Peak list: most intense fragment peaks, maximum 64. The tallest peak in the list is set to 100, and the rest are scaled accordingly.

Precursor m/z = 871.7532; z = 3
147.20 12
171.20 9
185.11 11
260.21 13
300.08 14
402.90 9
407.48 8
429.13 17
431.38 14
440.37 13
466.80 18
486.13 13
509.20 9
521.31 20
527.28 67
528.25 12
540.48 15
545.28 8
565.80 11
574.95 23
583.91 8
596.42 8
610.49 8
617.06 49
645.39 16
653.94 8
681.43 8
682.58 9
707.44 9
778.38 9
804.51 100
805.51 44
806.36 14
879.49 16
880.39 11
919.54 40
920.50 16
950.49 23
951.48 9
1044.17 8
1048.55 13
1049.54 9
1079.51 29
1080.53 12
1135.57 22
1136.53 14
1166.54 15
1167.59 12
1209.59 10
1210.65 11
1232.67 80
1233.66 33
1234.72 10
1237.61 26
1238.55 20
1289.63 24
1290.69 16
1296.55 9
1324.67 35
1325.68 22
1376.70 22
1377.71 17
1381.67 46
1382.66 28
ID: (ac)-AGEARPGPTAESASGPSEDPSVNFLK
Estimated confidence: 0.80
Fragment annotation: y1 at 147.20, b2 at 171.20, y2 at 260.21, b3 at 300.08, y7 2+ at 402.90, b9 2+ at 440.37, b5-H2O at 509.20, y4 at 521.31, b5 at 527.28, b5 isotope at 528.25, b11 2+ at 540.48, b12 2+ at 583.91, b13-H2O 2+ at 610.49, y11 2+ at 617.06, y12 2+ at 645.39, b14-H2O 2+ at 653.94, b7 at 681.43, b15-H2O 2+ at 682.58, y6 at 707.44, b8 at 778.38, y7 at 804.51, y7 isotope at 805.51, b9 at 879.49, b9 isotope at 880.39, y8 at 919.54, y8 isotope at 920.50, b10 at 950.49, b10 isotope at 951.48, y21 2+ at 1044.17, y9 at 1048.55, y9 isotope at 1049.54, b11 at 1079.51, b11 isotope at 1080.53, y10 at 1135.57, y10 isotope at 1136.53, b12 at 1166.54, b12 isotope at 1167.59, y11 at 1232.67, y11 isotope at 1233.66, b13 at 1237.61, b13 isotope at 1238.55, y12 at 1289.63, y12 isotope at 1290.69, b14 at 1324.67, b14 isotope at 1325.68, y13 at 1376.70, y13 isotope at 1377.71, b15 at 1381.67, b15 isotope at 1382.66

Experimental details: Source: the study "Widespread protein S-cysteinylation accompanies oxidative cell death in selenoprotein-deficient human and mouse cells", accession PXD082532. The study covers Homo sapiens and Mus musculus. For digestion, trypsin was used. The instrument in this experiment was Orbitrap Fusion Lumos; ions were fragmented by HCD. The fragment scans are low resolution (about ±0.5 m/z).